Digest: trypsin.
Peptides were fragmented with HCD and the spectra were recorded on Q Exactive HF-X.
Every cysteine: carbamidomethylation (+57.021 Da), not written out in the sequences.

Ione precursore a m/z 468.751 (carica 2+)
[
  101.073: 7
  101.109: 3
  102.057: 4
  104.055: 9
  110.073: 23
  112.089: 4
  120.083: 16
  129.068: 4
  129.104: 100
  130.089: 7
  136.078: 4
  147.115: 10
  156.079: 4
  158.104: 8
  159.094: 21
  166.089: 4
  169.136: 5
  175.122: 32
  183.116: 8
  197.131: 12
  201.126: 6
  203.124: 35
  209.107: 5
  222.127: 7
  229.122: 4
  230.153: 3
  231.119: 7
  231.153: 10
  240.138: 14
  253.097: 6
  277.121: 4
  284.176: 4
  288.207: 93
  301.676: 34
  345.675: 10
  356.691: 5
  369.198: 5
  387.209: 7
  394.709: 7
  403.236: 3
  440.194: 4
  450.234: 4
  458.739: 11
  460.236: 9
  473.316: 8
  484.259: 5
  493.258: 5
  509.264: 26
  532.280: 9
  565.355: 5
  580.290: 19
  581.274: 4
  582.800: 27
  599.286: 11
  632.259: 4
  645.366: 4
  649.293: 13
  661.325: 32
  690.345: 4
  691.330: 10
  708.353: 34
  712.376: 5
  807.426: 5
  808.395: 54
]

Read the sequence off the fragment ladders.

Neutral precursor mass: 935.487 Da, from m/z 468.751 at charge 2+.

Take water plus a proton (19.018) as the start and read the y series from the C-terminus:
y1 175.122: +156.104 = R
y2 288.207: +113.085 = L/I
y3 403.236: +115.029 = D
y4 532.280: +129.044 = E
y5 661.325: +129.045 = E
y6 808.395: +147.070 = F
How far from the last y ion to MH+? 128.10 = K

Spectrum assigned to KFEEDIR (calc. 935.471 Da). The masses do not tell L from I, so that choice is not read from the ladders.

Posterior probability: 99%
Fragment matches: a1+ at 101.109, Imm-E at 102.057, Imm-R-NH3 at 112.089, Imm-F at 120.083, y1+ at 175.122, y2+ at 288.207, b3-H2O+ at 387.209, y3+ at 403.236, precursor-NH3++ at 460.236, y4+ at 532.280, b5+ at 649.293, y5+ at 661.325, y6+ at 808.395
Likely interfering peptide: MVQSGNFR (2+, m/z 469.74): b2+ at 231.119, y4+ at 493.258, y5+ at 580.290, y6+ at 708.353, y7+ at 807.426